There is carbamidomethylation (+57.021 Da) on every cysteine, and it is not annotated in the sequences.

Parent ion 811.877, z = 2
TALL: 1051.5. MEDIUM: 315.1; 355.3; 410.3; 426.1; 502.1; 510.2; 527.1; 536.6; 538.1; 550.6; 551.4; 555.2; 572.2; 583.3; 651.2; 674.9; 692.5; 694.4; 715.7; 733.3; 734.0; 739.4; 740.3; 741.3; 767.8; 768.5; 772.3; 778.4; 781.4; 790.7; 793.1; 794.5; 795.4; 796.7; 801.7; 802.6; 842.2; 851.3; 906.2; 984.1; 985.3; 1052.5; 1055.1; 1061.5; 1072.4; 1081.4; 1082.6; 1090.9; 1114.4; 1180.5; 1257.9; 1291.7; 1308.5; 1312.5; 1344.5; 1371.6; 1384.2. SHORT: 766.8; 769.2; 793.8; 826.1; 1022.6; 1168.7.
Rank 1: ANEQEPCGWWLAR[Label:13C(6)] (confidence 99%)
Modifications: a heavy SILAC label on R13
Chemical formula: C65[13C]6H101N21O21S
Protein: FMR1 autosomal homolog 2 (Fxr2, A0A991EKZ2)
Protein positions: 156-168
Protein's organism: Mus musculus
Precursor neutral mass: 1621.739 Da
Order taken from the database: A1-E3, P6-C7, G8-W9, W10-L11, A12-R13
Interpreted peaks:
| m/z | ion |
|---|---|
| 551.4 | y4+ |
| 794.5 | y6+ |
| 1051.5 | y8+ |
| 1180.5 | y9+ |
| 1308.5 | y10+ |
| 315.1 | b3+ |
| 572.2 | b5+ |
| 1072.4 | b9+ |
| 1371.6 | b11+ |
| 426.1 | b4-NH3+ |
| 555.2 | b5-NH3+ |
| 795.4 | y6+ 13C |
| 1052.5 | y8+ 13C |

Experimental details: The material is from Mus musculus. Sample conditions: strain: TtT/GF; material: cultured cells; silac mix: vehicle (light) and TGFβ (heavy); fraction: fraction 4. Peptides were generated by digestion with trypsin. Tandem mass spectra were obtained on LTQ Orbitrap. Expect fragment mass errors of up to 0.5 m/z.